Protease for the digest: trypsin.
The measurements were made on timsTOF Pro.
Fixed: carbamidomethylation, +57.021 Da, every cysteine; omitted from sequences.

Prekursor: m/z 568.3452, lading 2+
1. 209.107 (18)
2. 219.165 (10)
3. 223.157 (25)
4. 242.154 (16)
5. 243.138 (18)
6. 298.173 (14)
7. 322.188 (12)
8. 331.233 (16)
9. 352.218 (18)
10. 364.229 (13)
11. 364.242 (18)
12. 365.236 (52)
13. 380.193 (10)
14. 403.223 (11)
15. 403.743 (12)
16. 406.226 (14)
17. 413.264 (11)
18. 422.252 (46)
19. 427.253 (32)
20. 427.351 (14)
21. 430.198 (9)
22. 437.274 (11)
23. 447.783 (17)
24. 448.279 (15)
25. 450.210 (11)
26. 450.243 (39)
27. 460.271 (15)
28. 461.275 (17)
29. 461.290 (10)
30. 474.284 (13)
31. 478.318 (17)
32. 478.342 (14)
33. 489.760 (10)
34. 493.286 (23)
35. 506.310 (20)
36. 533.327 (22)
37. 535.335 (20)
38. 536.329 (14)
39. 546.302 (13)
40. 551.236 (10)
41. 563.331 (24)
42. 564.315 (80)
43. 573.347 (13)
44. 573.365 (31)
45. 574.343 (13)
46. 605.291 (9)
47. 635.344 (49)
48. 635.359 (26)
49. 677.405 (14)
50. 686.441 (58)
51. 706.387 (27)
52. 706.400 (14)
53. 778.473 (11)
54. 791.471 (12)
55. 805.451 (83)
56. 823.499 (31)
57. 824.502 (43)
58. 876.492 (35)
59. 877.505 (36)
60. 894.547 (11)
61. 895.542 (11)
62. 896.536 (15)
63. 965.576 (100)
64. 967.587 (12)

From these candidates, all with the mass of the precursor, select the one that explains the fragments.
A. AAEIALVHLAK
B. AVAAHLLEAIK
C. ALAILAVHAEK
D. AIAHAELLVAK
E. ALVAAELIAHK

B, peptide AVAAHLLEAIK.

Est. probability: 0.99
Fragment matches: 965.576 -> y9, 805.451 -> b8, 686.441 -> y6, 422.252 -> a5, 450.243 -> b5, 877.505 -> y8-17, 876.492 -> b9, 427.253 -> int. LLEA, 573.365 -> y5, 823.499 -> y7, 563.331 -> b6, 535.335 -> a6, 331.233 -> y3, 242.154 -> b3, 460.271 -> y4, 474.284 -> y9-18(2+), 322.188 -> int. AHL, 403.743 -> y7-17(2+), 894.547 -> y8